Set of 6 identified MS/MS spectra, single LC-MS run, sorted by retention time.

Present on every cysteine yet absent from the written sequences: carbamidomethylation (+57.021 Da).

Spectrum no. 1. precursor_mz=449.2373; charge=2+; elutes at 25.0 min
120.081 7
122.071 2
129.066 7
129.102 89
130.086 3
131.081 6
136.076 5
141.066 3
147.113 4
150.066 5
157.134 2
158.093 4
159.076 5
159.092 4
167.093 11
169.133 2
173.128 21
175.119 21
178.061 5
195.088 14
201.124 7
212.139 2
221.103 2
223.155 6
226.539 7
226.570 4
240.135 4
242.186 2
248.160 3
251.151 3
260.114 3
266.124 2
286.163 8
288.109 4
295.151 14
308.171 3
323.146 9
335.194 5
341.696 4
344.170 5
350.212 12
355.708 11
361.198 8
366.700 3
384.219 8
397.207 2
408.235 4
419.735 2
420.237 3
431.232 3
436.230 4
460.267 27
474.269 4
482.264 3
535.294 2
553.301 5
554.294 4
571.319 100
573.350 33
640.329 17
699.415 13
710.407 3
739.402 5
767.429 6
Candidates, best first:
1) GTVSAFSTK (0.90)
Modified residues: none
Share of listed intensity explained: 28%
Protein's organism: Fervidobacterium pennivorans
Order not fixed by the main ion series: G1-T2
Fragment matches:
120.081 imm. F
129.102 y1-18
130.086 y1-17
131.081 a2
141.066 b2-18
147.113 y1
159.076 b2
240.135 b3-18
248.160 y2
335.194 y3
361.198 y7-18^2
482.264 y4
535.294 y5-18
553.301 y5
640.329 y6
739.402 y7
Likely co-fragmented peptide: GAGHIVWR, charge 2, m/z 448.25; its peaks: b2 129.066, y1 175.119, b4 323.146, b5 436.230, y3 460.267, y4 573.350, y5 710.407, y6 767.429

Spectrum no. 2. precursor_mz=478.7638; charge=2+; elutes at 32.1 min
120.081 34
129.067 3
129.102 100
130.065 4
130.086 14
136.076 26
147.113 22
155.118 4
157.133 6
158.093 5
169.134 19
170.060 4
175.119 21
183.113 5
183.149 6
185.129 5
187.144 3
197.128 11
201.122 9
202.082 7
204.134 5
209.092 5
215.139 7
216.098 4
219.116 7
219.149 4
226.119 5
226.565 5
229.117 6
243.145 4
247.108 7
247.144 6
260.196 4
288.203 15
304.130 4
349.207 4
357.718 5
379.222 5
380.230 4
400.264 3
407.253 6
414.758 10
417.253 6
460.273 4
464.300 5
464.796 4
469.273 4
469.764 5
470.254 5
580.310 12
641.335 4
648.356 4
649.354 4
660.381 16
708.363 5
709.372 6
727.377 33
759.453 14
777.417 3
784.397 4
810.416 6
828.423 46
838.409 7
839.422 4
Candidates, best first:
1) KTFYELR (0.99)
Modified residues: none
Share of listed intensity explained: 33%
Protein's organism: Fervidobacterium pennivorans
Order not fixed by the main ion series: Y4-E5
Fragment matches:
120.081 imm. F
136.076 imm. Y
158.093 y1-17
175.119 y1
288.203 y2
470.254 precursor-17^2
580.310 y4
709.372 y5-18
727.377 y5
810.416 y6-18
828.423 y6

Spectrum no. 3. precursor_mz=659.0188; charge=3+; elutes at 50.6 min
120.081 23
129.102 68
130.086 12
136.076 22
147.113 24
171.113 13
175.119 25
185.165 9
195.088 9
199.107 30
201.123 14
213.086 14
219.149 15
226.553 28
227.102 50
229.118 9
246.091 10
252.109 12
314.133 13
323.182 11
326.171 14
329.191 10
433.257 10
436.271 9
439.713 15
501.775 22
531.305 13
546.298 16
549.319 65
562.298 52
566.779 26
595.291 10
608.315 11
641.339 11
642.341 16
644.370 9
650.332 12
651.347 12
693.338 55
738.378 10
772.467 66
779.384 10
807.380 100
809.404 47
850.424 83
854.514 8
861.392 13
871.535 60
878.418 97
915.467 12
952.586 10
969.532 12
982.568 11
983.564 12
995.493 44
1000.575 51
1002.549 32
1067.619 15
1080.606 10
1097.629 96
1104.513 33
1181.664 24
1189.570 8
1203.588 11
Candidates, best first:
1) RLYEMNAPEVIIRNEK (0.99)
Modified residues: none
Share of listed intensity explained: 68%
Protein's organism: Fervidobacterium pennivorans
Order not fixed by the main ion series: R1-Y3, R13-E15
Fragment matches:
129.102 y1-18
130.086 y1-17
136.076 imm. Y
147.113 y1
199.107 int(PE-28)
201.123 int(EV-28)
227.102 int(PE)
229.118 int(EV)
246.091 int(MN)
326.171 int(PEV)
433.257 b3
436.271 y7^2
439.713 b7^2
546.298 y4
549.319 y9^2
562.298 b4
693.338 b5
772.467 y6
779.384 a6
807.380 b6
850.424 a7
854.514 y7-17
861.392 b7-17
871.535 y7
878.418 b7
982.568 y8-18
983.564 y8-18 iso1
1000.575 y8
1080.606 y9-17
1097.629 y9
1104.513 b9
1203.588 b10

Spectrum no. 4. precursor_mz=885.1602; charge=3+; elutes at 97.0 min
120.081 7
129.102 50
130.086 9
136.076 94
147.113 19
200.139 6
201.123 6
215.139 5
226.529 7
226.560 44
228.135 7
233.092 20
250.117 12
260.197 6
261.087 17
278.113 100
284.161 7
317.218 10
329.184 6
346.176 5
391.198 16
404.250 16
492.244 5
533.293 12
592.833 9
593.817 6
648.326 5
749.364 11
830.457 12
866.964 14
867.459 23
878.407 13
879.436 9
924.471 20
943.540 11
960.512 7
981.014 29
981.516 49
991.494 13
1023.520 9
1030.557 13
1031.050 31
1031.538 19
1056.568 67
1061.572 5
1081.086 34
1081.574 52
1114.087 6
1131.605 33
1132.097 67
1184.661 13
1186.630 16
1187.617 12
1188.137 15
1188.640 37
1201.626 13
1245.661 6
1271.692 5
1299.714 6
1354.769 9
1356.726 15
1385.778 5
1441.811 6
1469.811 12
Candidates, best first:
1) ARIVENFLNEIGIKPEELSAVVGR (0.90)
Modified residues: none
Share of listed intensity explained: 15%
Protein's organism: Fervidobacterium pennivorans
Order not fixed by the main ion series: A1-F7, N9-E10, P15-R24
Fragment matches:
120.081 imm. F
592.833 y11^2
593.817 b10^2
830.457 b7
943.540 b8
1056.568 y10
1184.661 y11
1186.630 b10
1299.714 b11
1354.769 y13
1356.726 b12
1441.811 a13
1469.811 b13
Likely co-fragmented peptide: YNLTTVLDVERFPIIETDESGIK, charge 3, m/z 884.80; its peaks: y1 147.113, y2 260.197, b2 278.113, y3 317.218, b3 391.198, y4 404.250, b4 492.244, y5 533.293, y7 749.364, y8 878.407, y9 991.494, y11 1201.626

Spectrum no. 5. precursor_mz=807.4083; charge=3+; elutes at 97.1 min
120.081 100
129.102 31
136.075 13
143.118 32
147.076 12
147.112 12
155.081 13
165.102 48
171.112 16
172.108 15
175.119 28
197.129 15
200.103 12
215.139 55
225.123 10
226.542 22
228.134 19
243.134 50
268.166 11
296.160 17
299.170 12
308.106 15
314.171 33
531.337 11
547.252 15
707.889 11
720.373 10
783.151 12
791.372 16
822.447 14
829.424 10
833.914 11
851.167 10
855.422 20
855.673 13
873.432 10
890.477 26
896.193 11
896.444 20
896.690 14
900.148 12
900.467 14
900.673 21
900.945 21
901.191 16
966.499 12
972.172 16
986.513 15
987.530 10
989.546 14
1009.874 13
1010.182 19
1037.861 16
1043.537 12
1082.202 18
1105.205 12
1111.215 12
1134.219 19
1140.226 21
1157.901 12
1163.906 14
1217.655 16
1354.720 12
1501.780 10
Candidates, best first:
1) FCDGQVLVFHDIVGLSQMNLK (0.90)
Modified residues: only the fixed ones
Share of listed intensity explained: 21%
Protein's organism: Fervidobacterium pennivorans
Order not fixed by the main ion series: F1-C2, D3-V8, D11-I12, G14-L15, S16-L20
Fragment matches:
120.081 imm. F
129.102 y1-18
147.112 y1
308.106 b2
720.373 y6
890.477 y8
989.546 y9
1217.655 y11
1354.720 y12
1501.780 y13

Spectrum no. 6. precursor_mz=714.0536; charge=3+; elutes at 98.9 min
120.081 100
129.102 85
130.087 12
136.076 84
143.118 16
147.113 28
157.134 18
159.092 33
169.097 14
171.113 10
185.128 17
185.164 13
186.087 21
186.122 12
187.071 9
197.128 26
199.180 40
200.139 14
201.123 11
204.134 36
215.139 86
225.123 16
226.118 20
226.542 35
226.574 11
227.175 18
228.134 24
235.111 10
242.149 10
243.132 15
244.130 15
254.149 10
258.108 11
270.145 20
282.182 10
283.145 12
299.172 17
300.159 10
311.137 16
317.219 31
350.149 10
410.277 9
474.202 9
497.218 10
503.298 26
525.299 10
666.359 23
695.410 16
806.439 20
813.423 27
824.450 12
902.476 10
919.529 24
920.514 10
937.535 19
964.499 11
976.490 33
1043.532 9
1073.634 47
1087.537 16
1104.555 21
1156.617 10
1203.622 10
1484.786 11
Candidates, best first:
1) ELGLDKPAIVQYFYWLGK (0.99)
Modified residues: none
Share of listed intensity explained: 72%
Protein's organism: Fervidobacterium pennivorans
Order not fixed by the main ion series: E1-L2, L4-K6, P7-A8
Fragment matches:
120.081 imm. F
129.102 y1-18
130.087 y1-17
136.076 imm. Y
143.118 int(LG-28)
147.113 y1
157.134 int(AI-28)
159.092 imm. W
169.097 int(PA)
171.113 int(LG)
185.128 int(AI)
186.122 y2-18
200.139 int(VQ-28)
204.134 y2
215.139 a2
225.123 b2-18
228.134 int(VQ)
243.132 b2
244.130 int(DK)
282.182 int(PAI)
283.145 int(YF-28)
300.159 b3
311.137 int(YF)
317.219 y3
350.149 int(YW)
410.277 int(KPAI)
474.202 int(YFY)
497.218 int(FYW)
503.298 y4
666.359 y5
806.439 b8-18
813.423 y6
824.450 b8
919.529 b9-18
920.514 b9-17
937.535 b9
976.490 y7
1087.537 y8-17
1104.555 y8
1203.622 y9
1484.786 y12

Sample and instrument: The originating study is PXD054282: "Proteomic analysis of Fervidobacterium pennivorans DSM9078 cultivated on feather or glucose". Sampled organism(s): Fervidobacterium pennivorans DSM 9078. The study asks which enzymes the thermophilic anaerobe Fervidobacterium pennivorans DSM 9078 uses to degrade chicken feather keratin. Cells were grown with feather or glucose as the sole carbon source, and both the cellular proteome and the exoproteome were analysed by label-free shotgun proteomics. Sample conditions: strain: DSM 9078; genome: CP003260. enzyme=trypsin. Acquired on Orbitrap Exploris 480.